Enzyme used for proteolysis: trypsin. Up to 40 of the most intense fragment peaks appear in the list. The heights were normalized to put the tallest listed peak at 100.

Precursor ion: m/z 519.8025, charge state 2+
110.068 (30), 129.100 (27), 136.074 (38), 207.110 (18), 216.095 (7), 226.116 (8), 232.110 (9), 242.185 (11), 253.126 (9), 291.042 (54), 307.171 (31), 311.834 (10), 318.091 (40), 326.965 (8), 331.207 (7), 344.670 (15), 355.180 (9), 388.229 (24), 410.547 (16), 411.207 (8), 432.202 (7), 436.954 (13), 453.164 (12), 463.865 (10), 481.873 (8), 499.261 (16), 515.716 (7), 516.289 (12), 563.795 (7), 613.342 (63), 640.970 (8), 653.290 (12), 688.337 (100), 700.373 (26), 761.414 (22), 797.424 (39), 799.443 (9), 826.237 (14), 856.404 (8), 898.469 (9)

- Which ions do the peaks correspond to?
  331.207	y3
388.229	y4
516.289	y5
613.342	y6
307.171	y6^2+
700.373	y7
797.424	y8
242.185	b2
499.261	y5-NH3

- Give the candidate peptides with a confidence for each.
  1) IKPSPQGVGR 99%

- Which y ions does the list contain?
  y3, y4, y5, y6, y7 and y8.

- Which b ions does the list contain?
  b2.